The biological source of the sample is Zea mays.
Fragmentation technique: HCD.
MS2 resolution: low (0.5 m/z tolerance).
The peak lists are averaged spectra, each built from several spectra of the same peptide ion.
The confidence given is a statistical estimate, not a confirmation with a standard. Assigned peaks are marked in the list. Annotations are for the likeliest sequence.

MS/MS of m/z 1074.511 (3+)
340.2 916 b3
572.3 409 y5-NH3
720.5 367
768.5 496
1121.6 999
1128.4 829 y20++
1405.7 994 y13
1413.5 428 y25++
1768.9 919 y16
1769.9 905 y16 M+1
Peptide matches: {"PLEGNEQQAEQTKPHETAIAEDSENTNLK": "60%"}